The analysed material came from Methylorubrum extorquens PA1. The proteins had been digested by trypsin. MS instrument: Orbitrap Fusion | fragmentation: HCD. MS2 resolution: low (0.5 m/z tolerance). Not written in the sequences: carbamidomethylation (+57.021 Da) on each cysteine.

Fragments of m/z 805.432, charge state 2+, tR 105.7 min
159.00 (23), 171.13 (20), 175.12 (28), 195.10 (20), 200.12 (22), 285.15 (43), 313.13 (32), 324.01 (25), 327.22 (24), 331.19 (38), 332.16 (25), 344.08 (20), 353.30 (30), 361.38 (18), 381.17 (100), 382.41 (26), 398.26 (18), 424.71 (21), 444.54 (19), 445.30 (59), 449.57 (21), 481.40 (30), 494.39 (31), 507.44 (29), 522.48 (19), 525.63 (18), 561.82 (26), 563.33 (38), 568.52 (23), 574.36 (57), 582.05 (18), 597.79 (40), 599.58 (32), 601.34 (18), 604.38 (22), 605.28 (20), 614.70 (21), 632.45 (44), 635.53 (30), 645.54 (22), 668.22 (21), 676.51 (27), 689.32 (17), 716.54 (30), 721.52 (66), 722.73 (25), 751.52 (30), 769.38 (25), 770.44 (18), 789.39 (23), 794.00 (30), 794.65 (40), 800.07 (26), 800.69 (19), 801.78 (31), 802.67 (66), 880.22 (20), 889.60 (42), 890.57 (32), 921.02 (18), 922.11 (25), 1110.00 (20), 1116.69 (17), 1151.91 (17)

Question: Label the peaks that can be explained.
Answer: 175.12 is y1, 353.30 is a4, 381.17 is b4, 445.30 is y8 2+, 494.39 is b5, 632.45 is y5, 721.52 is b7, 802.67 is y7, 889.60 is y8, 1116.69 is y10

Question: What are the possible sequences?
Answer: [-17.0265]-QVLGLNLSGLNDEVR
P(correct): 99%
Lower-ranked matches: none in contention

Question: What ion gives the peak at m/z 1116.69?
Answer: Ion y10 is the peak at m/z 1116.69: the last 10 residues (NLSGLNDEVR), charge 1+.